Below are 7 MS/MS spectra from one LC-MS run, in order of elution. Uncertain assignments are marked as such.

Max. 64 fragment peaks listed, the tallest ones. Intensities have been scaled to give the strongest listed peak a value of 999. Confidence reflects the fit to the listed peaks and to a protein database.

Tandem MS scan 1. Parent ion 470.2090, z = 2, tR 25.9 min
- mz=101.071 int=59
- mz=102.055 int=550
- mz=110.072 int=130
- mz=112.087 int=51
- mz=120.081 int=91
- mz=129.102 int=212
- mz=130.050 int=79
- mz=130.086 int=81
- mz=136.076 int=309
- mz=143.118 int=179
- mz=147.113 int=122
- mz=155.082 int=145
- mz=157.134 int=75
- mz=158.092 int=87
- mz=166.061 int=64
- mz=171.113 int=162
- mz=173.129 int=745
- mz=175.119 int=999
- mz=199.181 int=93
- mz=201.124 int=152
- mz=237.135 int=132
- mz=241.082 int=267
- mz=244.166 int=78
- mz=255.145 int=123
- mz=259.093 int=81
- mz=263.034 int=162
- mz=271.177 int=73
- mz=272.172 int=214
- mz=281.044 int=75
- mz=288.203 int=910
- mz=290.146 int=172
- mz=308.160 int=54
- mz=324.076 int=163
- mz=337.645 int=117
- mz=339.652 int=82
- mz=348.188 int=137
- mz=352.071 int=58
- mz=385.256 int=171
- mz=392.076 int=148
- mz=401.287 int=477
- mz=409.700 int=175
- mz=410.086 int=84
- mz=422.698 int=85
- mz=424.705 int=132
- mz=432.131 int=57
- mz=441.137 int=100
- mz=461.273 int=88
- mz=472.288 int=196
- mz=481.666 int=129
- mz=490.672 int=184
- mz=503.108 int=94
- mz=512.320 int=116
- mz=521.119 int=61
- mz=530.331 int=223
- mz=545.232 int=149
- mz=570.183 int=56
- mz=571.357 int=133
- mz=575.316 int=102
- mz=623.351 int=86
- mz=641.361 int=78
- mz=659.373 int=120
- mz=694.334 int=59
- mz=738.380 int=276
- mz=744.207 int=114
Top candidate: EC(+47.98)EEIIR (90%)
Modified residues: trioxidation on C2
Calculated monoisotopic mass: 938.4015 Da
Cleavages seen: 5 of 6
Ions assigned: y1 175.119, y2 288.203, a1 102.055, y3 401.287, y4 530.331, b2-H2O 263.034, b3-H2O 392.076, y5 659.373, y4-H2O 512.320, y1-NH3 158.092, b3 410.086, y5-H2O 641.361, b2 281.044, y2-NH3 271.177, b4-H2O 521.119, imm R-NH3 112.087

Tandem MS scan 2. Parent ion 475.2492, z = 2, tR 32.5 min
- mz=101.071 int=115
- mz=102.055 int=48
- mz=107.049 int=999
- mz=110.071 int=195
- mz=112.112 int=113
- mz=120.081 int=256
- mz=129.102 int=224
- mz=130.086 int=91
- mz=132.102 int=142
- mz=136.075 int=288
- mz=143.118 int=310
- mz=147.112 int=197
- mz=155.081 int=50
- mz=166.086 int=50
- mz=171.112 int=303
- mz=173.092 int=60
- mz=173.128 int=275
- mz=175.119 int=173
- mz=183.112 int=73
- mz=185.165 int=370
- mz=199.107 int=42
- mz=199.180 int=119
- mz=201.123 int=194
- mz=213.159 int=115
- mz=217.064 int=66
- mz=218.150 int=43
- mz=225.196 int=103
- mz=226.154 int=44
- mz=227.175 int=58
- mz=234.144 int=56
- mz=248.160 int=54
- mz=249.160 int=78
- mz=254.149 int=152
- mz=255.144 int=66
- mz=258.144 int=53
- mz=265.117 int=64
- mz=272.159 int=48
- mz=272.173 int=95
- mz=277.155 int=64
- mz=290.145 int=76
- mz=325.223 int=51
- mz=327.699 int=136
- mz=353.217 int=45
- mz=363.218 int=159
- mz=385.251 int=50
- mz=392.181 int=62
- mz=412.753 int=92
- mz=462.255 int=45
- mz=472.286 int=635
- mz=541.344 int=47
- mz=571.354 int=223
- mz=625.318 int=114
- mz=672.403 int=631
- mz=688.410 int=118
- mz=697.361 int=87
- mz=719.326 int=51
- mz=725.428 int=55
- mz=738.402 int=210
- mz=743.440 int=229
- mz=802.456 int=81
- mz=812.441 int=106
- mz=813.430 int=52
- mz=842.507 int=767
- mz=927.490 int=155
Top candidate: M(+15.99)NFRPGVL (90%)
Modified residues: oxidation on M1
Calculated monoisotopic mass: 948.4851 Da
Cleavages seen: 6 of 7
Specificity: one end was not made by the enzyme
Ions assigned: imm F 120.081, y1 132.102, y6 688.410, y2-H2O 213.159, y7 802.456, b6 719.326, y4 385.251, y5 541.344

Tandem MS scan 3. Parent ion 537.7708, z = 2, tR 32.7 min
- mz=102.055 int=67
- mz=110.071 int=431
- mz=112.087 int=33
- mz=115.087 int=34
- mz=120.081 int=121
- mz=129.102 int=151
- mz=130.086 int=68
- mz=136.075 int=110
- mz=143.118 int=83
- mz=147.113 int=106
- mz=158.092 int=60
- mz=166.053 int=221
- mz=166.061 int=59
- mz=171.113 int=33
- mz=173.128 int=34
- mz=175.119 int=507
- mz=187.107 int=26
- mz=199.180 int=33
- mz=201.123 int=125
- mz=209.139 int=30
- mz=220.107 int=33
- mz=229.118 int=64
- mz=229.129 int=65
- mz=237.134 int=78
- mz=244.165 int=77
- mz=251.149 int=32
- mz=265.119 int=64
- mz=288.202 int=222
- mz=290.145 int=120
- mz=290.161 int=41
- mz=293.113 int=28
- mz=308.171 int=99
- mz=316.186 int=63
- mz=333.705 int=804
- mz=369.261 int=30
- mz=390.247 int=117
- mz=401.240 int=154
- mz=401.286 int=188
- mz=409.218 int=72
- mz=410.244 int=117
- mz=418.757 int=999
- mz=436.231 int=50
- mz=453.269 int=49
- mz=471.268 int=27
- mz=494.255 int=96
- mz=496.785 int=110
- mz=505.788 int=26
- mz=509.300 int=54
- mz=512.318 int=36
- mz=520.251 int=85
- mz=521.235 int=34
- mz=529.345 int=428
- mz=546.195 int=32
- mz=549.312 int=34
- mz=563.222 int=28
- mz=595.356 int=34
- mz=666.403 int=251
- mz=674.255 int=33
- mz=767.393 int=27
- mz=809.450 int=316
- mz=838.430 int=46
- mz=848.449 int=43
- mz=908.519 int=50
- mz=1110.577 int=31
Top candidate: SC(+47.98)GLHQLLR (90%)
Modified residues: trioxidation on C2
Calculated monoisotopic mass: 1073.5288 Da
Cleavages seen: 8 of 8
Ions assigned: y7++ 418.757, y5++ 333.705, y1 175.119, imm H 110.071, y4 529.345, y5 666.403, y2 288.202, y3 401.286, y6++ 390.247, y7-NH3++ 410.244, int. GLH 308.171, y8++ 494.255, int. GL-CO 143.118, y1-NH3 158.092, int. GLHQ 436.231, y4-NH3 512.318, b6 674.255, imm R-NH3 112.087, int. GL 171.113, b5 546.195, int. LH 251.149

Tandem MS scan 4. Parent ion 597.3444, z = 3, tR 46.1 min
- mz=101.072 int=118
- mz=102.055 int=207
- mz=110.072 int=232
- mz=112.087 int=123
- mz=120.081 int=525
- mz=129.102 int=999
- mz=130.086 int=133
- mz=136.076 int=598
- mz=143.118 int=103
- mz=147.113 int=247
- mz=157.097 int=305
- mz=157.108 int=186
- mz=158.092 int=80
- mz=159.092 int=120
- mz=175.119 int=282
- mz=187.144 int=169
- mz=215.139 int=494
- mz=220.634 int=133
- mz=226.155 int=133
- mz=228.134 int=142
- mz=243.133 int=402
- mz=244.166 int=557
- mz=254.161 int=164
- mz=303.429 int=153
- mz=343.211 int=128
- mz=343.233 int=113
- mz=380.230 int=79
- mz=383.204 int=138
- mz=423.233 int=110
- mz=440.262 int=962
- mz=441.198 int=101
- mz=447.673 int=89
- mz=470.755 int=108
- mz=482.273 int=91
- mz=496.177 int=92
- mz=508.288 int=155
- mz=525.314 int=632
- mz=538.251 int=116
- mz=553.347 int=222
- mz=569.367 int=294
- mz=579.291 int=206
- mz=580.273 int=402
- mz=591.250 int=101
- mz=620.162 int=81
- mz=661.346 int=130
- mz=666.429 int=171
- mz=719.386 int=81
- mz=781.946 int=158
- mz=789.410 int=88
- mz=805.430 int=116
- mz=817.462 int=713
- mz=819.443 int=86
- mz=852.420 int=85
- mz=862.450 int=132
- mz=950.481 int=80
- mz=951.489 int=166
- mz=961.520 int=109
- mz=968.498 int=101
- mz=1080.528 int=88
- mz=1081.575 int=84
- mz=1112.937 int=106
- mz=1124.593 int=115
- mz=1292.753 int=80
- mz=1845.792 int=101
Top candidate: GVALH(+15.99)RPDVYLLPPAR (50%); alternatively GVALHRP(+15.99)DVYLLPPAR (20%)
Too few site-determining ions to place the modification firmly.
Ions assigned (top candidate): a2 129.102, y4 440.262, y14++ 817.462, imm Y 136.076, b2 157.097, y1 175.119, imm H 110.072, y5 553.347, y1-H2O 157.108, y6 666.429, int. RP 254.161, y13++ 781.946, b3 228.134, y4++ 220.634, b8 862.450, y3 343.211, imm R-NH3 112.087, b10 1124.593, y4-NH3 423.233, b9 961.520, y1-NH3 158.092

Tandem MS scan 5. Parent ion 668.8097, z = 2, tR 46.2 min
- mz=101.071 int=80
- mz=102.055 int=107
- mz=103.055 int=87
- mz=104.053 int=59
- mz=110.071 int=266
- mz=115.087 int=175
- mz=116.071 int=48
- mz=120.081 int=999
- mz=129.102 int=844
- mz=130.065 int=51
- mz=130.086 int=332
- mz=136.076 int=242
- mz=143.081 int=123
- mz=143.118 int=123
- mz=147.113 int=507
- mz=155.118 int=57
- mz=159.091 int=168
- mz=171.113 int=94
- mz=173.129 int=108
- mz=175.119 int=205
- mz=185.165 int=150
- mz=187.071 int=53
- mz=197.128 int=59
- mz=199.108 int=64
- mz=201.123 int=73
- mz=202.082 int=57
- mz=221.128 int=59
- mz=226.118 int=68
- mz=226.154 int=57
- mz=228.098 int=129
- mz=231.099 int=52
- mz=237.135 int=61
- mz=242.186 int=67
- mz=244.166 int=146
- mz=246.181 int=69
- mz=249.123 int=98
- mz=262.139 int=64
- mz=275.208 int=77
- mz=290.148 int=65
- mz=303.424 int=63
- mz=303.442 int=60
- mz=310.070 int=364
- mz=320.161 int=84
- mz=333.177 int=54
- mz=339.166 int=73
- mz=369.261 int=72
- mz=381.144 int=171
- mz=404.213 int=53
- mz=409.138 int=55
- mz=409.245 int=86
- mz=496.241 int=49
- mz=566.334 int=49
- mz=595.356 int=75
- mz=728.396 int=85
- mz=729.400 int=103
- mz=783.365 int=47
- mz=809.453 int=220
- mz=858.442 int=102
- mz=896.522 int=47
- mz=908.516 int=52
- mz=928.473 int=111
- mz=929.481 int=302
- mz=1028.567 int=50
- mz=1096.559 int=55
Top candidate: SC(+47.98)AVAEYGVYVK (85%)
Modified residues: trioxidation on C2
Calculated monoisotopic mass: 1335.6017 Da
Cleavages seen: 6 of 11
Ions assigned: y1-H2O 129.102, y1 147.113, b3 310.070, y1-NH3 130.086, imm Y 136.076, a4 381.144, y8 928.473, imm E 102.055, y3 409.245, y6 728.396, int. YGV 320.161, y2 246.181, b4 409.138

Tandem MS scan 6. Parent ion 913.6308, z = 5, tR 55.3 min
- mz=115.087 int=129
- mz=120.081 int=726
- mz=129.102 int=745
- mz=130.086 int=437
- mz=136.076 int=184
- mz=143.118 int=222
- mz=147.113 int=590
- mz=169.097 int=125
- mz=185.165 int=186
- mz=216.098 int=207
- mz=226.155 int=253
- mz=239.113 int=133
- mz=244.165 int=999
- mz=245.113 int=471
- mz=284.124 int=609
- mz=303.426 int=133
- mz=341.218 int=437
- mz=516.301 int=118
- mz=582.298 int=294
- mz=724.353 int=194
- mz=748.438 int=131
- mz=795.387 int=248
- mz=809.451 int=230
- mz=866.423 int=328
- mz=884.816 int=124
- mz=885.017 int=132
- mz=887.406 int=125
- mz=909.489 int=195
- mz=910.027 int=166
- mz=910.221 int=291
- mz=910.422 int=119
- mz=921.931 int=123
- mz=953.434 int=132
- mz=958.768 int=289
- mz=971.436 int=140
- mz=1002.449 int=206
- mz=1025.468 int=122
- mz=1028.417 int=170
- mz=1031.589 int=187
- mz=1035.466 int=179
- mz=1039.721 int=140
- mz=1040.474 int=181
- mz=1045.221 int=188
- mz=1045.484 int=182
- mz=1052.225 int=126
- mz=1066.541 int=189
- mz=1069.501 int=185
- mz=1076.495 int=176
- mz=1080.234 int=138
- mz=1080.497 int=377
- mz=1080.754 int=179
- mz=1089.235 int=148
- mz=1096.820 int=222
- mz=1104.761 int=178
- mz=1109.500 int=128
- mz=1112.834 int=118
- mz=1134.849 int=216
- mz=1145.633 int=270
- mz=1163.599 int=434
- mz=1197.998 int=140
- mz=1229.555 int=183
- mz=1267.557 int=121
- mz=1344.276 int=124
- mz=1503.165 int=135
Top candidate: LKEC(+57.02)C(+57.02)EKPLLEKSHC(+119.00)IAEVENDEMPADLPSLAADFVESK (30%)
Ions assigned: y1-H2O 129.102, imm F 120.081, int. PAD 284.124, y1 147.113, y1-NH3 130.086, y11 1163.599, y20-H2O++ 1080.497, y8 866.423, y11++ 582.298, p-NH3^5 910.221, b23+++ 958.768, y7 795.387, b27+++ 1096.820, b24+++ 1002.449, y6 724.353, y10 1066.541, b8 1045.484, p-H2O^5 910.027, b24++ 1503.165, p-NH3^5 isotope 910.422

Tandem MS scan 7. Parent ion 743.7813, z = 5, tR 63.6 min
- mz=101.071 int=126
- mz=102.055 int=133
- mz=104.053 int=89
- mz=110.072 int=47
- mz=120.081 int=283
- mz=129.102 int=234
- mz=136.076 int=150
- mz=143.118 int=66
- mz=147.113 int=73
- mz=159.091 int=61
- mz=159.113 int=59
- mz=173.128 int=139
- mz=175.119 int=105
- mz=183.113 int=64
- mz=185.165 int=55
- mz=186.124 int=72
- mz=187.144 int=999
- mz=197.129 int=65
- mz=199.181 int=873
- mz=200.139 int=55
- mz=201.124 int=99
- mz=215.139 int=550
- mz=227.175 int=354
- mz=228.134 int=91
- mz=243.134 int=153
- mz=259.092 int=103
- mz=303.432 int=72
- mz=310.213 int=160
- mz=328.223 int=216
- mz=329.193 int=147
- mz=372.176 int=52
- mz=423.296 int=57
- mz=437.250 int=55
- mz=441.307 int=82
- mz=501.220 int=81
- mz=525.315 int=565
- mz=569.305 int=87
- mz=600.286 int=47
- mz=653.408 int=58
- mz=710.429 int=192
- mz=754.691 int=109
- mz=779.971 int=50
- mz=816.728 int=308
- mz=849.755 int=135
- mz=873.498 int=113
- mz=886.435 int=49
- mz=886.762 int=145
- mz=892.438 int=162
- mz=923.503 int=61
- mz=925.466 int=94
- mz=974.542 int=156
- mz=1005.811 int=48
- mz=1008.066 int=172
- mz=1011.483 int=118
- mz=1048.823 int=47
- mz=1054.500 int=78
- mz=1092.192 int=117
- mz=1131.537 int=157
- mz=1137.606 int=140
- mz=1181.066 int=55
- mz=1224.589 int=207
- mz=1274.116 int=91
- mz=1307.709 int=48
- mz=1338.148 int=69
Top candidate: IITILEEEVQVSVCGLYTYGKPVPGRVTM(+15.99)NMCR (35%); alternatively IITILEEEVQVSVCGLYTYGKPVPGRVTMNM(+15.99)CR (25%); alternatively IITILEEEVQVSVCGLYTYGKPVP(+15.99)GRVTMNMCR (25%)
Too few site-determining ions to place the modification firmly.
Ions assigned (top candidate): int. IT-CO 187.144, a2 199.181, int. IT 215.139, b2 227.175, y22+++ 816.728, b3 328.223, y22++ 1224.589, y24+++ 892.438, b3-H2O 310.213, y20++ 1131.537, int. LE 243.134, imm Y 136.076, int. VT-CO 173.128, y23+++ 849.755, imm E 102.055, imm Q 101.071, y27+++ 1011.483, y29+++ 1092.192, y20+++ 754.691, y1 175.119, int. EE 259.092, int. VT 201.124, y25+++ 925.466, y23++ 1274.116, int. VQ 228.134, imm M 104.053, b4 441.307, int. LEEE 501.220, y28+++ 1054.500, int. GK 186.124, y24++ 1338.148, int. PV 197.129, int. VT-H2O 183.113, b8-H2O 923.503, b4-H2O 423.296, y21++ 1181.066, int. VQ-CO 200.139, int. LEE 372.176, b24-H2O++ 1307.709

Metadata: The study's record names Homo sapiens and Mycobacterium tuberculosis H37Rv. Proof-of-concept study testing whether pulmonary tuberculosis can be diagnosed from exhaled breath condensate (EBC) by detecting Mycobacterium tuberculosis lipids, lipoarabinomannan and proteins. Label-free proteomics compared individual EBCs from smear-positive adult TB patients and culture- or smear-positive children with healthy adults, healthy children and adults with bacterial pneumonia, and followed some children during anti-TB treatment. The proteins were cleaved with trypsin. Instrument | Q Exactive HF-X.